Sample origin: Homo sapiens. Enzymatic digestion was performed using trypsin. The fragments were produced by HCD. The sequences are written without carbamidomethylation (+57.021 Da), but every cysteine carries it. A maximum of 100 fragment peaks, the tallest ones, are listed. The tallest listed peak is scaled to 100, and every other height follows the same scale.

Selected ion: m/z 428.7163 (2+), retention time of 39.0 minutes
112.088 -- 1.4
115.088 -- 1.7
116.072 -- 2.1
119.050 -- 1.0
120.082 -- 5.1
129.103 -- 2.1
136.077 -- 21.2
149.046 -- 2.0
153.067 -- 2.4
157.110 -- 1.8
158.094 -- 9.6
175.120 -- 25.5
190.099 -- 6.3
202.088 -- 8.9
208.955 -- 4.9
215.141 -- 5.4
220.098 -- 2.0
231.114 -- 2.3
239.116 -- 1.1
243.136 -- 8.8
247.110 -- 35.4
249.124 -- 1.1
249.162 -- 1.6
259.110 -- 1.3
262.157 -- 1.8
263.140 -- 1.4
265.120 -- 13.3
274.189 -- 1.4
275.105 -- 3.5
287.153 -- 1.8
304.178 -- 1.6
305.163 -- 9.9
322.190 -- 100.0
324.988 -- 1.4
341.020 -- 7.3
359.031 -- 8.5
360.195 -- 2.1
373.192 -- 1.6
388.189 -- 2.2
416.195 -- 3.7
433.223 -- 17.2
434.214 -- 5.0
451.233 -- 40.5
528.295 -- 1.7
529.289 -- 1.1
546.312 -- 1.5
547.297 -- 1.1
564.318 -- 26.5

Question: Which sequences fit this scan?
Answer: EYLEFR
Estimated confidence: good

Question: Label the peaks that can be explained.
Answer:
- y(2), 322.190
- y(3), 451.233
- y(4), 564.318
- y(1), 175.120
- imm. Y, 136.077
- y(3)-H2O, 433.223
- a(2), 265.120
- y(2)-NH3, 305.163
- y(1)-NH3, 158.094
- internal-LE, 243.136
- internal-LE-CO, 215.141
- imm. F, 120.082
- b(2)-H2O, 275.105
- b(3)-H2O, 388.189
- y(1)-H2O, 157.110
- y(2)-H2O, 304.178
- y(4)-H2O, 546.312
- imm. R-NH3, 112.088
- y(4)-NH3, 547.297

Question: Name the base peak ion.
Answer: At m/z 322.190 the ion is y(2), which denotes the last 2 residues (FR), charge 1+.

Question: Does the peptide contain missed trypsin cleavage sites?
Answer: None present.